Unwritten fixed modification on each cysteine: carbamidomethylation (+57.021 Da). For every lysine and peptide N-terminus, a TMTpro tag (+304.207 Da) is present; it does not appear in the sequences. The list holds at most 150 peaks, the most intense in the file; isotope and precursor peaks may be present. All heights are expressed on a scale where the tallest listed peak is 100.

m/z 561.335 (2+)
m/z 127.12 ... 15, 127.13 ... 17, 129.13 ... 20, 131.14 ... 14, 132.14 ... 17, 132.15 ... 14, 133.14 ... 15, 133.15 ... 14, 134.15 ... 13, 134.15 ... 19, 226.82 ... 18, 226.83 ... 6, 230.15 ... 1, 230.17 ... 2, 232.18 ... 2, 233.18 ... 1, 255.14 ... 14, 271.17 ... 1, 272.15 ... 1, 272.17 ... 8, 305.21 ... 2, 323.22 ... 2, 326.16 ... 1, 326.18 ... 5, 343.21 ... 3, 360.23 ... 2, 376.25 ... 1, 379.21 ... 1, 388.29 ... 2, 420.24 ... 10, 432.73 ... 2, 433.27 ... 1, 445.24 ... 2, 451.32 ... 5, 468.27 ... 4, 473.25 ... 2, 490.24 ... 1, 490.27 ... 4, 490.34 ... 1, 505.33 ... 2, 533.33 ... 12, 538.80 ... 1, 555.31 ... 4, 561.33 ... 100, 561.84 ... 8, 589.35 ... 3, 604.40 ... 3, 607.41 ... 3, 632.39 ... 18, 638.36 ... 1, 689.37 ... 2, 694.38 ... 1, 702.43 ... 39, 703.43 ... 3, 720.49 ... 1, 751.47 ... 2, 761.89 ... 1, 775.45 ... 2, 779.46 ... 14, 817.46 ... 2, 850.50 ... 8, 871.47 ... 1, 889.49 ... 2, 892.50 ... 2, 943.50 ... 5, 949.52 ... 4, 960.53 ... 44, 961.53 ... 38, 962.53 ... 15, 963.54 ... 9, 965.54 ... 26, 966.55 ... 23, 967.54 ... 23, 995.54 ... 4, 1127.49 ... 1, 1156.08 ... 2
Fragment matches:
- 272.17: y2 +PR
- 343.21: y3 +A
- 490.27: y4 +F
- 589.35: y5 +V
- 702.43: y6 +L
- 420.24: b1 +D
- 533.33: b2 +L
- 632.39: b3 +V
- 779.46: b4 +F
- 850.50: b5 +A
- 255.14: y2-NH3
- 326.18: y3-NH3
- 473.25: y4-NH3
- 505.33: a2
- 604.40: a3
- 751.47: a4
- 561.33: parent++
- 360.23: internal LVF
- 305.21: intact tag
- 127.12: tag reporter
- 127.13: tag reporter
- 129.13: tag reporter
- 131.14: tag reporter
- 132.14: tag reporter
- 132.15: tag reporter
- 133.14: tag reporter
- 133.15: tag reporter
- 134.15: tag reporter
- 134.15: tag reporter
- 561.84: parent++ 13C
- 703.43: y6 13C
Sequences that fit:
1. DLVFAPR (98%)
Mods: only the fixed ones
Molecular formula: C46[13C]7H85N11[15N]2O13
Calculated mass: 1120.6565 Da
Share of listed intensity explained: 61%
Cleavages seen: 5 of 6
Protein: Porin domain-containing protein (Bd3157, Q6MIJ8)
Protein positions: 19-25
Taxon: Bdellovibrio bacteriovorus
Observed mass: 1120.655 Da
Termini: one end was not made by the enzyme

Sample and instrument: The proteins had been digested by trypsin. The mass spectrometer was Orbitrap Fusion Lumos.